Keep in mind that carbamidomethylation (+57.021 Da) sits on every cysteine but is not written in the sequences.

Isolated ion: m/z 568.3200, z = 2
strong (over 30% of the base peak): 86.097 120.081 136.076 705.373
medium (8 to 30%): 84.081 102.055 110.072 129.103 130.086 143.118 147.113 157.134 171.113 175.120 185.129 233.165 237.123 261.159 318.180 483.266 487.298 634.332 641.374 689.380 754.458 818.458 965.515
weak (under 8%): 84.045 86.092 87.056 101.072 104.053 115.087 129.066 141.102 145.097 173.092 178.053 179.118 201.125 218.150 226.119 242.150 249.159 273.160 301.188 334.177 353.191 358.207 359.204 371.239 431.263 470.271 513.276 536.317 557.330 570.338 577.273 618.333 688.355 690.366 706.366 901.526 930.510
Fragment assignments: y1 +K 147.11, y4 +PSR 487.30, y5 +M(ox) 634.33, y6 +A 705.37, y6^2 353.19, y7 +I 818.46, y8 +F 965.52, y8^2 483.27, b2 +GL 171.11, b3 +F 318.18, b4 +I 431.26, y1-H2O 129.10, y1-NH3 130.09, y4-NH3 470.27, y5-CH4SO 570.34, y6-CH4SO 641.37, y6-NH3 688.36, y7-CH4SO 754.46, y8-CH4SO 901.53, a2 143.12, precursor-CH4SO^2 536.32, internal-IA-CO 157.13, internal-IA 185.13, internal-LF-CO 233.17, internal-LF 261.16, imm K-NH3 84.08, imm L/I 86.10, imm M 104.05, imm F 120.08
Best match: GLFIAM(ox)PSRK (0.99)
Chemical formula: C51H86N14O13S
Calculated monoisotopic mass: 1134.6220 Da
Error: +3.1 ppm
Bonds covered: 6 of 9
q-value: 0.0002
From protein: Putative septation protein SpoVG (spoVG, B0MG59)
Neutral mass: 1134.625 Da
Stretches of unproven order: G1-L2, P7-R9

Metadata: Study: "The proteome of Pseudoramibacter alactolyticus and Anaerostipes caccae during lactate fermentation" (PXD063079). The study covers Anaerostipes caccae and Pseudoramibacter alactolyticus. Sample conditions: material: cells; time: mid-exponential phase. Proteolysis: trypsin. Mass spectrometer Q Exactive, fragmentation HCD.